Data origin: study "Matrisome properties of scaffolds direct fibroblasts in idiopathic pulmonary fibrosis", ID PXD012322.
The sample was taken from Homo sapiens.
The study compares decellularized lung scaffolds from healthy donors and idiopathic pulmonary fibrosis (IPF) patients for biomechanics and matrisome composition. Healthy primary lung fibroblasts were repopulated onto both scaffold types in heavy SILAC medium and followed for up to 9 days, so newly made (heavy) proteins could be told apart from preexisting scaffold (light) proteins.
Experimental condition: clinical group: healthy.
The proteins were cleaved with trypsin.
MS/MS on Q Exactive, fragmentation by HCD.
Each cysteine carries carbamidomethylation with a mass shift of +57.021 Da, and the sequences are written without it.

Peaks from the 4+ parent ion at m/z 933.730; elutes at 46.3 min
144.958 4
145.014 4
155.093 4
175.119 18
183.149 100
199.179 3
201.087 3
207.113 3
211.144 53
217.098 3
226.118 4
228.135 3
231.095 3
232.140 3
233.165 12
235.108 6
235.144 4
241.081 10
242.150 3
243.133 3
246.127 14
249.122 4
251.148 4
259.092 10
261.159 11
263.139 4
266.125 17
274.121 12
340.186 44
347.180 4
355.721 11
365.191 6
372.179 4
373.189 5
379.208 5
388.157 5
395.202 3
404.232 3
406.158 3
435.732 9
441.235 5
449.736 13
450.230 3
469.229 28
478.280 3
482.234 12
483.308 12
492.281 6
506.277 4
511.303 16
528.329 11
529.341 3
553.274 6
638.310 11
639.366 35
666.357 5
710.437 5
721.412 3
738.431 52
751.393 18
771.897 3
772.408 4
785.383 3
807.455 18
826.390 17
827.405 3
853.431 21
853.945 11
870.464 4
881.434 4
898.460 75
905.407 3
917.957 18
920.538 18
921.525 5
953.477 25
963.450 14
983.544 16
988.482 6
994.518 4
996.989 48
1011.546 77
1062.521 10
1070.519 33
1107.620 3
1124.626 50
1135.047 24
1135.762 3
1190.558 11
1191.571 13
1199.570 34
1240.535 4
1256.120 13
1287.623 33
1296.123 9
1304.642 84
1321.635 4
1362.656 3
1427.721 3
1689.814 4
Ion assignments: 175.119 (y1), 232.140 (y2), 395.202 (y3), 482.234 (y4), 553.274 (y5), 666.357 (y6), 826.390 (y7), 963.450 (y8), 1062.521 (y9), 1190.558 (y10), 1287.623 (y11), 771.897 (y13^2), 853.431 (y14^2), 917.957 (y15^2), 953.477 (y16^2), 996.989 (y17^2), 1070.519 (y18^2), 1135.047 (y19^2), 1199.570 (y20^2), 1256.120 (y21^2), 1304.642 (y22^2), 261.159 (b2), 511.303 (b4), 639.366 (b5), 738.431 (b6), 898.460 (b7), 449.736 (b7^2), 1011.546 (b8), 506.277 (b8^2), 1124.626 (b9), 870.464 (b14^2), 988.482 (y17-NH3^2), 1296.123 (y22-NH3^2), 721.412 (b6-NH3), 881.434 (b7-NH3), 994.518 (b8-NH3), 1107.620 (b9-NH3), 233.165 (a2), 483.308 (a4), 710.437 (a6), 183.149 (int(IP-CO)), 201.087 (int(AE)), 207.113 (int(FS-CO)), 211.144 (int(IP)), 217.098 (int(FS-H2O)), 226.118 (int(PQ)), 228.135 (int(QV)), 235.108 (int(FS)), 235.144 (int(YV-CO)), 241.081 (int(EE-H2O)), 243.133 (int(IE)), 246.127 (int(CI-CO)), 251.148 (int(LH)), 259.092 (int(EE)), 263.139 (int(YV)), 266.125 (int(HQ)), 274.121 (int(CI)), 340.186 (int(PIE)), 365.191 (int(HQV)), 372.179 (int(IEE)), 373.189 (int(VCI)), 379.208 (int(LHQ)), 406.158 (int(EEF)), 469.229 (int(PIEE)), 478.280 (int(LHQV)), 1191.571 (y10 isotope)
Rank 1: FLLHQVCIIPIEEFSAEYVRPQVHCIASYGR (99%)
Bonds covered: 27 of 30; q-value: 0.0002; Source protein: Laminin subunit alpha-3 (LAMA3, Q16787); Neutral mass: 3730.891 Da; Order taken from the database: F1-L2, L3-H4, V19-R20